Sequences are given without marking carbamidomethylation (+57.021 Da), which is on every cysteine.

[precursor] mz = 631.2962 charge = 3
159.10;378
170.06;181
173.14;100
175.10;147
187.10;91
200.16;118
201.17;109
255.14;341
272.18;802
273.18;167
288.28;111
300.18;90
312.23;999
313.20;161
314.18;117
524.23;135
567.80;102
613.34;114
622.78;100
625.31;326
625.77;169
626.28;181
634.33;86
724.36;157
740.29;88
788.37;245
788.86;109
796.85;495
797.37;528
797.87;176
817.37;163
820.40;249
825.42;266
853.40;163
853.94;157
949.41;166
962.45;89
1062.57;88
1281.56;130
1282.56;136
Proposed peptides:
1) WINNDDTAHTVTPDHR (prob. 99%)
Calculated monoisotopic mass: 1890.8609 Da; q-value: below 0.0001; From protein: Blue (Type 1) copper domain protein (Nmar_1542, A9A4Y4); Precursor neutral mass: 1890.867 Da; Order taken from the database: N3-D6, T7-A8, P13-D14
Peak identities: 159.10: imm(W), 175.10: y1, 272.18: a2, 300.18: b2, 312.23: y2, 524.23: y4, 567.80: y10++, 634.33: b11++, 724.36: y6, 740.29: b6-H2O or y13++, 796.85: y14++, 825.42: y7, 853.40: y15++, 962.45: y8

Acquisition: Sampled organism(s): Nitrosopumilus maritimus SCM1. Conditions of this sample: strain: SCM1; material: whole cells; medium: trace metal clean medium with 1 mM ammonia. Protein cleavage by trypsin. The spectra were recorded on Orbitrap Fusion. Fragment m/z values are accurate only to about 0.5.